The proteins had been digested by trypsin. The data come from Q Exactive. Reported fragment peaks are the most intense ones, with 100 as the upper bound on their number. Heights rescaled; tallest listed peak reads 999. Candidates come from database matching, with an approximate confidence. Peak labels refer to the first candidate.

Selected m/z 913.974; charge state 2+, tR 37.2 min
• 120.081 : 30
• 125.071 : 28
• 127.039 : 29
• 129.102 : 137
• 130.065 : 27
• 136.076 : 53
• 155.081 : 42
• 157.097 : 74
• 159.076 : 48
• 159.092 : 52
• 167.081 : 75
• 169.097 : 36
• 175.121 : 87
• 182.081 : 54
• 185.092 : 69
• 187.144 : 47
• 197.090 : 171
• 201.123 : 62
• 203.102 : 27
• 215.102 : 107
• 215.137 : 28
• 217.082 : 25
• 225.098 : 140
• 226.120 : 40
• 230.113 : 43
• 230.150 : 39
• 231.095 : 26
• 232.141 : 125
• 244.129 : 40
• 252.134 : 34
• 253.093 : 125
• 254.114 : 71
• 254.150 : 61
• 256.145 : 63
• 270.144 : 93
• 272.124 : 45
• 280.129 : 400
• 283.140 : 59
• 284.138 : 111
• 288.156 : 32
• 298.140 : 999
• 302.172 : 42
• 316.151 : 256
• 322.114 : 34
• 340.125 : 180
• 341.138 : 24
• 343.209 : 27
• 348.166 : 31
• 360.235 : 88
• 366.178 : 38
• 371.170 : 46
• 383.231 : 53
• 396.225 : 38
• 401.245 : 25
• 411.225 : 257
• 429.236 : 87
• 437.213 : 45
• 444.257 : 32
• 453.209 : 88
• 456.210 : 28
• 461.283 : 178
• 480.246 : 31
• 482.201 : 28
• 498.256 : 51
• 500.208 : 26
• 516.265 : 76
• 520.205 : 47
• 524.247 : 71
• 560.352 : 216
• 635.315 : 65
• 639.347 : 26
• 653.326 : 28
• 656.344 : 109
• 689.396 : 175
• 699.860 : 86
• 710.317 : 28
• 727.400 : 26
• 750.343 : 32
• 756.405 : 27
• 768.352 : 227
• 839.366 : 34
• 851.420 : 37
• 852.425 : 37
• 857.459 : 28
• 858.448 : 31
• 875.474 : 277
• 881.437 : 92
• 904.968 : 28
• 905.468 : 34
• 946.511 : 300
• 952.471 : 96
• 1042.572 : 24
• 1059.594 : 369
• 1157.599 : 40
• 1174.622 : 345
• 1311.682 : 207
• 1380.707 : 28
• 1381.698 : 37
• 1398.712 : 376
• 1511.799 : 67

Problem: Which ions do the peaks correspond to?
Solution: {"175.121": "y1 +R", "232.141": "y2 +G", "360.235": "y3 +K", "461.283": "y4 +T", "560.352": "y5 +V", "689.396": "y6 +E", "875.474": "y7 +W", "946.511": "y8 +A", "1059.594": "y9 +L", "1174.622": "y10 +D", "1311.682": "y11 +H", "656.344": "y11^2+", "1398.712": "y12 +S", "699.860": "y12^2+", "1511.799": "y13 +I", "756.405": "y13^2+", "215.102": "b2 +(+42.01)-AT", "316.151": "b3 +T", "429.236": "b4 +I", "516.265": "b5 +S", "653.326": "b6 +H", "768.352": "b7 +D", "881.437": "b8 +L", "952.471": "b9 +A", "343.209": "y3-17", "444.257": "y4-17", "858.448": "y7-17", "1042.572": "y9-17", "1157.599": "y10-17", "1380.707": "y12-18", "1381.698": "y12-17", "197.090": "b2-18", "298.140": "b3-18", "411.225": "b4-18", "498.256": "b5-18", "635.315": "b6-18", "750.343": "b7-18", "288.156": "a3", "904.968": "precursor-18^2+", "905.468": "precursor-17^2+", "185.092": "TT-18 internal", "187.144": "TI-28 internal", "201.123": "IS internal", "203.102": "TT internal", "215.137": "TI internal", "225.098": "SH internal", "230.150": "TK internal", "253.093": "HD internal", "302.172": "TIS internal", "322.114": "SHD-18 internal", "340.125": "SHD internal", "366.178": "HDL internal", "437.213": "HDLA internal", "453.209": "ISHD internal", "159.092": "imm(W)"}

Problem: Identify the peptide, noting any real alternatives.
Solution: (+42.01)-ATTISHDLAWEVTKGR
Confidence: near certain, 99%

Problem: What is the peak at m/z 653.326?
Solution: It is b6 at m/z 653.326: the first 6 residues (ATTISH), charge 1+.